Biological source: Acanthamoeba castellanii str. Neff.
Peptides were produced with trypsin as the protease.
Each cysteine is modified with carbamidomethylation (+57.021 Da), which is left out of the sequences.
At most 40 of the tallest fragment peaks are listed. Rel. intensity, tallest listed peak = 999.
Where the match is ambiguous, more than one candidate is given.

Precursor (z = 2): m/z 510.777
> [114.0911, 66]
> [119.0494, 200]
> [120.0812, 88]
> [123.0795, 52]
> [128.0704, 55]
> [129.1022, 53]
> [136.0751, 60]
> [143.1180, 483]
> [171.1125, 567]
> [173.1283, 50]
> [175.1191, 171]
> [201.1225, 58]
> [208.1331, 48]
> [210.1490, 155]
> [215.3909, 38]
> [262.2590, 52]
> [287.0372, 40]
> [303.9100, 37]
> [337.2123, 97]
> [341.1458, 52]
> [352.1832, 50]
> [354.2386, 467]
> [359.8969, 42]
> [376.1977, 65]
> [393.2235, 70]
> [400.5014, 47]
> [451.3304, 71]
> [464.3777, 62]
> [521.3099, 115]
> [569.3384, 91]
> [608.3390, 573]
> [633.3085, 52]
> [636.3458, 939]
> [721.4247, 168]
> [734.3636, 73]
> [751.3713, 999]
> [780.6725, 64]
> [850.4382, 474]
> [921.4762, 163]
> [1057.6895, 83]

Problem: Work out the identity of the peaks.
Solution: 175.1191: y1, 393.2235: y3, 636.3458: y6, 751.3713: y7, 850.4382: y8, 921.4762: y9, 171.1125: b2, 143.1180: a2, 120.0812: F immonium

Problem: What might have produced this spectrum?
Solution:
#1 VAVDGSVFAR | 99%

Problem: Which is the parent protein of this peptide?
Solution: RNA-directed RNA polymerase (ACA1_121780, L8GF11), residues 904 to 913.

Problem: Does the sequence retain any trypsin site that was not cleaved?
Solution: No missed cleavages.

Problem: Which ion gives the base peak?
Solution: Identity of m/z 751.3713: y7 - the last 7 residues (DGSVFAR), charge 1+.